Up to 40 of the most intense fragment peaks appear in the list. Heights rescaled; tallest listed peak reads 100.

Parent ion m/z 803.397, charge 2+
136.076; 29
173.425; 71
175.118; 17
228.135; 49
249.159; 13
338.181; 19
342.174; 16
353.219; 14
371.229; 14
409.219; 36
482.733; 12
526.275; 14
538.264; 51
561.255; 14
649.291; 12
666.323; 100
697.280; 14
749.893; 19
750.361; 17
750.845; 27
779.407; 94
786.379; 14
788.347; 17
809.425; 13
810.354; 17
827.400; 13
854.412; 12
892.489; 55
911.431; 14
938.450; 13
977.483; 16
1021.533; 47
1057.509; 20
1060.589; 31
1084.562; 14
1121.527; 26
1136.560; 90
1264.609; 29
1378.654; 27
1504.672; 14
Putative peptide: INNQDELIQEAYR, 0.99
Monoisotopic mass: 1604.7794 Da
Explained intensity: 63%
Taxon: Enterocloster hominis
Peak identities:
imm Y 136.076
y1 175.118
b2 228.135
y2 338.181
b3 342.174
y3 409.219
y4 538.264
y5-NH3 649.291
y5 666.323
b6-NH3 697.280
y6 779.407
b7-NH3 810.354
b7 827.400
y7 892.489
y8 1021.533
y9 1136.560
y10 1264.609
y11 1378.654

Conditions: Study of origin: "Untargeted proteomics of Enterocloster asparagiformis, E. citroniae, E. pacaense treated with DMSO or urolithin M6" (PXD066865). Conditions of this sample: material: cell lysate; treatment: vehicle (DMSO); time: 4 h. The digestion used trypsin. MS instrument: Orbitrap Fusion.